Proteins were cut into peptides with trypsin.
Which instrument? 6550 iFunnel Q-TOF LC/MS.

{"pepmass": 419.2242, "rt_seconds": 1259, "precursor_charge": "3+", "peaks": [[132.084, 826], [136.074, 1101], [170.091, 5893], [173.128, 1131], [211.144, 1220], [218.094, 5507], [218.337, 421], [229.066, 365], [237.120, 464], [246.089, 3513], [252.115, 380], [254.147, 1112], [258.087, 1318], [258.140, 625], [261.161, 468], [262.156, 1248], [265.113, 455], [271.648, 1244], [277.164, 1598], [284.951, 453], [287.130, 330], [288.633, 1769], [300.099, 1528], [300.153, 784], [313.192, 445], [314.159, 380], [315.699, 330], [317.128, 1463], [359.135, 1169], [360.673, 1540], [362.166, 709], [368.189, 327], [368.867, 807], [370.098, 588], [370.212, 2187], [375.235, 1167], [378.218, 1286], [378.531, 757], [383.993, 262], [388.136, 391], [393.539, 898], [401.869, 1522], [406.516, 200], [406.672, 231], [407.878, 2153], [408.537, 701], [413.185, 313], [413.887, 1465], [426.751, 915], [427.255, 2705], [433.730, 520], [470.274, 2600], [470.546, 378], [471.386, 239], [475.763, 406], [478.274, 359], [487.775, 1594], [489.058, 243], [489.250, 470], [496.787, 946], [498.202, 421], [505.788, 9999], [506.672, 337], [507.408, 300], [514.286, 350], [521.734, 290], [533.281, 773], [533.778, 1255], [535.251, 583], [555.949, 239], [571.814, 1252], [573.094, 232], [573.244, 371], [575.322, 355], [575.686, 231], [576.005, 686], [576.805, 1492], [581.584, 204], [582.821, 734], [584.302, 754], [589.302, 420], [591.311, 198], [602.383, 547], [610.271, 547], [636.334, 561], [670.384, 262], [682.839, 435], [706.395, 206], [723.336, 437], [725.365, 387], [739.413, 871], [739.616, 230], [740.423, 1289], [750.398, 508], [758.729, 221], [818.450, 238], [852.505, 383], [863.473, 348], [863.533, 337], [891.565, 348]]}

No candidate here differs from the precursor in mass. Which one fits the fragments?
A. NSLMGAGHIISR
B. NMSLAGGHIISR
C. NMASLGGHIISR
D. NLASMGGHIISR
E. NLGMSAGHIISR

Choice C (NMASLGGHIISR).

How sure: 0.99
Annotated peaks: 505.788 -> y10²⁺; 218.094 -> a2; 246.089 -> b2; 470.274 -> y9²⁺; 370.212 -> y7²⁺; 300.099 -> b3-NH3; 317.128 -> b3; 375.235 -> y3; 496.787 -> y10-H2O²⁺; 426.751 -> y8²⁺; 739.413 -> y7; 489.250 -> b10-NH3²⁺; 313.192 -> y5²⁺; 852.505 -> y8; 229.066 -> b2-NH3